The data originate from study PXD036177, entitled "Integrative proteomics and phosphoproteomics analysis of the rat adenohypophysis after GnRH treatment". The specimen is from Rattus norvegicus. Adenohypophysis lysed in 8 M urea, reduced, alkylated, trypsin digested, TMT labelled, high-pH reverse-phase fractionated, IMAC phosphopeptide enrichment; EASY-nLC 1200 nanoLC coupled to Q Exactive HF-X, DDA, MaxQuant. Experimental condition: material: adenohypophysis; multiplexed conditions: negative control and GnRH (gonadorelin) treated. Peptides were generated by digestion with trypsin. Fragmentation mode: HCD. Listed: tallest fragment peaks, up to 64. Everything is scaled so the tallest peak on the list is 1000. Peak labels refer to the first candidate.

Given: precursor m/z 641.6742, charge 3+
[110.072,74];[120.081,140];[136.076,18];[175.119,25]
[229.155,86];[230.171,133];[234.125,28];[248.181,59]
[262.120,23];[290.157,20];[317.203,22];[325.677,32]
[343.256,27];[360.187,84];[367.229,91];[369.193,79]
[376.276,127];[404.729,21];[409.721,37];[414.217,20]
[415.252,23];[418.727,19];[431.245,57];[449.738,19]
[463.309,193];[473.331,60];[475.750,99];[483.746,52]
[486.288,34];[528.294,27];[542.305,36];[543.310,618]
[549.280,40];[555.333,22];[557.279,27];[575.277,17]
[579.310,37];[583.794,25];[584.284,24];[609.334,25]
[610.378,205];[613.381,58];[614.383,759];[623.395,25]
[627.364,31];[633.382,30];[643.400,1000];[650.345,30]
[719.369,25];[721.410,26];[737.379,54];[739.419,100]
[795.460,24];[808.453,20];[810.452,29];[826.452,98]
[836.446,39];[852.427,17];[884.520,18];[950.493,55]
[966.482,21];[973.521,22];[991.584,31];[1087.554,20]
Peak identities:
H immonium 110.072
F immonium 120.081
whole tag 230.171
b3^2 290.157
b4^2 325.677
b5-18^2 360.187
b1 367.229
b5^2 369.193
y1 376.276
y5-18^2 404.729
b6-18^2 409.721
b6^2 418.727
y2 463.309
b7^2 475.750
b8^2 549.280
b3 579.310
b9-18^2 583.794
b9-17^2 584.284
y3 610.378
b4 650.345
b5-18 719.369
y4-18 721.410
b5 737.379
y4 739.419
a6 808.453
y5 826.452
b6 836.446
b7 950.493
y6 973.521
y7 1087.554
ID: [+229.1629]-HPDASVNFSEFSK[+229.1629] (99%)
PTMs: a TMT 6/10/11-plex tag on the N-terminus and a TMT 6/10/11-plex tag on K13 | Mass error: +3.5 ppm | Share of listed intensity explained: 37% | Cleavages seen: 11 of 12 | Measured neutral mass: 1922.001 Da | Order taken from the database: P2-D3